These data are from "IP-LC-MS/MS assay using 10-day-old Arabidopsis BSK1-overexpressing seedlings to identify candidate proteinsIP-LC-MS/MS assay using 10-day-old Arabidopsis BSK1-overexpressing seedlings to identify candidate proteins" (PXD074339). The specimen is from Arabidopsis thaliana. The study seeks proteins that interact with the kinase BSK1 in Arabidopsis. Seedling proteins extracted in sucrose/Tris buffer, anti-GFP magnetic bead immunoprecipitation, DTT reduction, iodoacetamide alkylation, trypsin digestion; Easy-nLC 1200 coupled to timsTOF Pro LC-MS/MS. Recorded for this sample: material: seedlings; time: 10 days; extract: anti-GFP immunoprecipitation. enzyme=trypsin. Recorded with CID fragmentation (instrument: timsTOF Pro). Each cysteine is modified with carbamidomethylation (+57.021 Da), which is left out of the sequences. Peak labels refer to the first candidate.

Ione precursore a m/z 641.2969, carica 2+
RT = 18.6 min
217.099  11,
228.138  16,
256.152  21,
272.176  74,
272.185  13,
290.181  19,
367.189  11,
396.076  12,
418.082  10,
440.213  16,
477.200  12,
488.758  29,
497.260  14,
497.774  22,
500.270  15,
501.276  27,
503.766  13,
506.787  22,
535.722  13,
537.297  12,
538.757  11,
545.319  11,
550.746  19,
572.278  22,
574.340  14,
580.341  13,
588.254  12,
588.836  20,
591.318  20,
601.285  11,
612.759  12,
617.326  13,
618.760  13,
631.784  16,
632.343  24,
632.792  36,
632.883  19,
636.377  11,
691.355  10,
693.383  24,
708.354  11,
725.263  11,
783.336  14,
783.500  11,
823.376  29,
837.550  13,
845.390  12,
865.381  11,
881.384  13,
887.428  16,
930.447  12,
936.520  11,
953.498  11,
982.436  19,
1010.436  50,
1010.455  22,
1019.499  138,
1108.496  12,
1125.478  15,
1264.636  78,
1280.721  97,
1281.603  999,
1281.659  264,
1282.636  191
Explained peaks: 272.18 [y2 +PR], 1019.50 [y8], 881.38 [b7], 1010.44 [b8 +E], 887.43 [y7-NH3], 632.79 [parent-NH3++]
Putative peptide: FDDRPSYEPR
How sure: 85%
Modified residues: none
Elemental formula: C56H80N16O19
Calculated monoisotopic mass: 1280.5786 Da
Mass error: +0.5 ppm
Explained intensity: 12%
Cleavages seen: 3 of 9
Neutral mass: 1280.579 Da